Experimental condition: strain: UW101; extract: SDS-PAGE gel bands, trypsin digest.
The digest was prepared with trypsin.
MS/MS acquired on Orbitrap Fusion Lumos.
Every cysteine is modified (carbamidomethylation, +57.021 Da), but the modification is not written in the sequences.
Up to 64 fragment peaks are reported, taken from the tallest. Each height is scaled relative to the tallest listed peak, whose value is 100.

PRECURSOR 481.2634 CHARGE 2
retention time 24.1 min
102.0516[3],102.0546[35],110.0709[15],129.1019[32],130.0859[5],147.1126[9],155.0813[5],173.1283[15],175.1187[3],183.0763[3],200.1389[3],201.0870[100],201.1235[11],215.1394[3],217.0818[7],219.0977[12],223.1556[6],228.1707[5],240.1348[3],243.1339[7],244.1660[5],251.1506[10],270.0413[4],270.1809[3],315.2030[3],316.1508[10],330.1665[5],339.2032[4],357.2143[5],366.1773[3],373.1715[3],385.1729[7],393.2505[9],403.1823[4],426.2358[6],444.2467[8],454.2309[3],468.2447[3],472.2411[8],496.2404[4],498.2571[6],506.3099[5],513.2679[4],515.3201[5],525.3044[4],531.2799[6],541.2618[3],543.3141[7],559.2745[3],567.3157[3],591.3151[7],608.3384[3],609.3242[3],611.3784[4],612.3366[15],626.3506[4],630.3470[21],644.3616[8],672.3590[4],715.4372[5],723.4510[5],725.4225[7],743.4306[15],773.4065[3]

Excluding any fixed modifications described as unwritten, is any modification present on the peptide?
No modifications to list.

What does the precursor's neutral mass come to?
With 1.00728 as the proton mass, (m/z − 1.00728) × 2 = 960.512 Da.

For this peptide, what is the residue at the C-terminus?
Alanine [A].

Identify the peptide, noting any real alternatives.
VKSEVSIEA (0.99)

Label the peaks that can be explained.
219.0977 -> y2+, 228.1707 -> b2+, 315.2030 -> b3+, 444.2467 -> b4+, 543.3141 -> b5+, 630.3470 -> b6+, 743.4306 -> b7+, 201.0870 -> y2-H2O+, 426.2358 -> b4-H2O+, 525.3044 -> b5-H2O+, 612.3366 -> b6-H2O+, 725.4225 -> b7-H2O+, 515.3201 -> a5+, 715.4372 -> a7+, 316.1508 -> internal-SEV, 330.1665 -> internal-SIE, 403.1823 -> internal-SEVS, 102.0546 -> immonium E